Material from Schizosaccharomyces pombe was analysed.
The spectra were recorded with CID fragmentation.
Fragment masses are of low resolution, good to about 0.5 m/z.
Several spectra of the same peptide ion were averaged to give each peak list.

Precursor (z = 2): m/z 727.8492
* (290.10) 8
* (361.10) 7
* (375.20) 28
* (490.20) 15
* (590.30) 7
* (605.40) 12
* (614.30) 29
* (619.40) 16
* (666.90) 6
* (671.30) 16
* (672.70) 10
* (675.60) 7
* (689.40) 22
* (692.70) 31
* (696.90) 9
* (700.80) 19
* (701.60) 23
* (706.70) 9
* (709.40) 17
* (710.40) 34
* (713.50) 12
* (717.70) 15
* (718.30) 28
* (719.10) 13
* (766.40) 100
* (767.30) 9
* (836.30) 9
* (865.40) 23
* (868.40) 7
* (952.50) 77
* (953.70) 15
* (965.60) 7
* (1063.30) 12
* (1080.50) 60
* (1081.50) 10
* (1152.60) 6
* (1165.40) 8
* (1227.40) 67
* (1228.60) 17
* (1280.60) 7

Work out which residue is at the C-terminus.
R (arginine).

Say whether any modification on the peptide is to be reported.
None.

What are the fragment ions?
y2 (290.10), y3 (361.10), y4 (490.20), y5 (619.40), y6 (766.40), y7 (865.40), y8 (952.50), y9 (1080.50), y10 (1227.40), y10^2 (614.30), b3 (375.20), b5 (590.30), b6 (689.40), b7 (836.30), b8 (965.60), b11 (1280.60), y10-18^2 (605.40), b6-18 or y11^2 (671.30), y6 isotope (767.30), y9 isotope (1081.50), y10 isotope (1228.60)

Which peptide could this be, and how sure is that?
1. NLFQSVFEEADR (almost certain)

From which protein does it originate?
Non-structural maintenance of chromosome element 3 (nse3, Q9Y7U4), residues 128 to 139.

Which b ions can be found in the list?
b3, b5, b6, b7, b8 and b11.